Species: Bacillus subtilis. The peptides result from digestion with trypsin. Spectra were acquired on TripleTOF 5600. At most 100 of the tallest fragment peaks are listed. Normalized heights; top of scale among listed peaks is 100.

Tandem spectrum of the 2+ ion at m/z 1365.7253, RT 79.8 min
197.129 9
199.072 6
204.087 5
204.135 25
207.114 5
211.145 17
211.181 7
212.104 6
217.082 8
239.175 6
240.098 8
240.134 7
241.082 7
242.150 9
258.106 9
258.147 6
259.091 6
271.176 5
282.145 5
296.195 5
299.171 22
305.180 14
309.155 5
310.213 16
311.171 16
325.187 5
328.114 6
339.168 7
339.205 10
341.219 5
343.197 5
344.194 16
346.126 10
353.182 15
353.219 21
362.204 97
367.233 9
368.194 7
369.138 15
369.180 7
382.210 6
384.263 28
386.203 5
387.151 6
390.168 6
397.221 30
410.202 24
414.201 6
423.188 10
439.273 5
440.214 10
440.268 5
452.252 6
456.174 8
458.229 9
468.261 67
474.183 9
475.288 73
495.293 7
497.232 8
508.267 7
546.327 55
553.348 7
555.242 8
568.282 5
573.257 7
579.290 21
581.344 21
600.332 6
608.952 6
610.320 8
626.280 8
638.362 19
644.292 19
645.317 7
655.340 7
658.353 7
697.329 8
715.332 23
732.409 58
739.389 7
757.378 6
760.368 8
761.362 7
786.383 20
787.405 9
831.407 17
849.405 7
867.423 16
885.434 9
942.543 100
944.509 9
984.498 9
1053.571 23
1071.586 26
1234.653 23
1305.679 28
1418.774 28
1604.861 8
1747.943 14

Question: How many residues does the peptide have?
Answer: 27 residues in total.

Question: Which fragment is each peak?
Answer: 204.14 y2 +GK, 305.18 y3 +T, 362.20 y4 +G, 475.29 y5 +I, 546.33 y6 +A, 732.41 y7 +W, 942.54 y9 +PI, 1071.59 y10 +E, 1234.65 y11 +Y, 1305.68 y12 +A, 1418.77 y13 +I, 1604.86 y15 +SV, 242.15 b3 +GLA, 299.17 b4 +G, 757.38 b8, 885.43 b9 +Q, 984.50 b10 +V, 344.19 y4-H2O, 1053.57 y10-H2O, 610.32 b7-H2O, 867.42 b9-H2O, 271.18 a4, 199.07 SE-H2O internal, 211.15 PI internal, 217.08 SE internal, 240.13 GLS-H2O internal, 241.08 EE-H2O internal, 258.15 GLS internal, 259.09 EE internal, 328.11 SEE-H2O internal, 343.20 AIGT internal, 346.13 SEE internal, 369.14 EEQ-H2O internal, 387.15 EEQ internal, 390.17 YEP internal, 397.22 PIW internal, 468.26 PIWA internal, 474.18 SEEQ internal, 581.34 PIWAI internal

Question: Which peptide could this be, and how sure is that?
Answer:
1. GLAGLSEEQVAASVIAYEPIWAIGTGK (95%)

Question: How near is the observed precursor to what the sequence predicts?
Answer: The calculated m/z equals 1365.7211; accordingly, the error equals +3.1 ppm.